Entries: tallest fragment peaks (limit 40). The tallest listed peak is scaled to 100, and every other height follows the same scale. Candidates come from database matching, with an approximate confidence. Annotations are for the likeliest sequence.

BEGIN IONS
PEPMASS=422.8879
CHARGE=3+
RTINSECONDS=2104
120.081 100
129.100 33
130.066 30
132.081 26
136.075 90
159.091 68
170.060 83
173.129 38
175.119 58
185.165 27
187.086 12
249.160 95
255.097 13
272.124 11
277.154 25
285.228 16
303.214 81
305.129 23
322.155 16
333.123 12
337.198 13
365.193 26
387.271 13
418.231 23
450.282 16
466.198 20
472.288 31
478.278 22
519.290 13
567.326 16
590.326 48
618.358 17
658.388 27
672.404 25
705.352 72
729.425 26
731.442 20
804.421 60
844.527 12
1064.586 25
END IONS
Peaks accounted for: 175.119: y1 +R, 303.214: y2 +K, 519.290: y4 +TD, 590.326: y5 +A, 705.352: y6 +D, 804.421: y7 +V, 322.155: a2, 136.075: imm. Y, 159.091: imm. W
Potential peptides:
1. WYIVDATDKR (99%)
Modified residues: none
Elemental formula: C58H87N15O17
Calculated monoisotopic mass: 1265.6404 Da
Mass error: +1.1 ppm
Explained intensity: 37%
Bond coverage: 6 of 9
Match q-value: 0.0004
Protein: Large ribosomal subunit protein uL13c (LOC112276834, A0A2K1IH94)
Protein positions: 103-112
Precursor neutral mass: 1265.642 Da
Order not fixed by the main ion series: W1-I3, T7-D8

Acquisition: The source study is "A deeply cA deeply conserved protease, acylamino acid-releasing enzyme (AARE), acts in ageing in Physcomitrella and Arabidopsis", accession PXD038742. Sample conditions: organism: Physcomitrella patens. The protease used was trypsin. Spectra from Q Exactive.